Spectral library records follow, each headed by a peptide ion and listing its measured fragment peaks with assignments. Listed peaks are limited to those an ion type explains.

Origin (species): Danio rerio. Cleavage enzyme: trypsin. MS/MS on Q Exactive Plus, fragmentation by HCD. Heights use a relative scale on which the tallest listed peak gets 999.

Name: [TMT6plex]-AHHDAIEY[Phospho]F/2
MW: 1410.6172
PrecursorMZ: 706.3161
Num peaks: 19
102.055 147 immonium E
110.071 196 immonium H
120.081 118 immonium F
136.075 150 immonium Y
216.042 121 immonium Y(ph)
230.170 426 intact tag
345.679 632 b4^2
355.068 234 int EY[Phospho]-H2O
373.079 86 int EY[Phospho]
381.197 999 b5^2
409.115 84 y2
437.738 224 b6^2
438.265 214 b2
502.260 285 b7^2
520.147 154 y3-H2O
575.324 81 b3
690.351 234 b4
761.388 190 b5
874.469 145 b6
Assignment confidence: 99%

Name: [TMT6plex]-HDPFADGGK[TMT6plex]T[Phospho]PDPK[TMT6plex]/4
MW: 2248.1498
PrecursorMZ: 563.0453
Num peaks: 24
110.071 44 immonium H
120.081 310 immonium F
213.086 50 int DP
230.169 249 intact tag
237.167 101 y2^2
241.631 174 b2^2
290.157 272 b3^2
363.691 165 b4^2
367.228 112 b1
376.274 162 y1
399.209 44 b5^2
456.722 56 b6^2
473.327 999 y2
482.254 680 b2
579.306 187 b3
620.375 120 y8-H3PO4^2
669.365 44 y8^2
677.887 154 y9-H3PO4^2
685.406 89 y4
698.377 41 a4
713.406 148 y10-H3PO4^2
726.374 66 b4
733.890 46 b10-H3PO4^2
762.394 46 y10^2
Assignment confidence: 99%

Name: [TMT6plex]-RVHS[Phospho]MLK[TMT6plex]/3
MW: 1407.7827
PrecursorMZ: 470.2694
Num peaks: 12
110.071 86 immonium H
193.639 24 b1^2
230.169 91 intact tag
311.702 49 b3^2
346.212 72 b4-H3PO4^2
376.274 75 y1
411.731 22 b5-H3PO4^2
437.607 999 parent-H3PO4^3
468.311 22 b2-NH3
489.358 54 y2
620.397 43 y3
689.419 58 y4-H3PO4
Assignment confidence: 99%

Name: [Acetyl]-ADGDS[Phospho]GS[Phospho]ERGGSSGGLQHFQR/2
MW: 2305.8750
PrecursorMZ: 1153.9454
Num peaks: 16
110.071 128 immonium H
175.118 525 y1
303.176 154 y2
450.244 237 y3
587.303 289 y4
693.850 480 y13^2
715.361 120 y5
749.366 152 y14-H2O^2
758.371 527 y14^2
792.882 186 y15-H3PO4^2
821.392 710 y16-H3PO4^2
904.895 375 y17-H3PO4^2
990.920 395 y19-H3PO4^2
1029.525 120 y9
1104.952 999 parent-H3PO4^2
1230.592 324 y12
Assignment confidence: 99%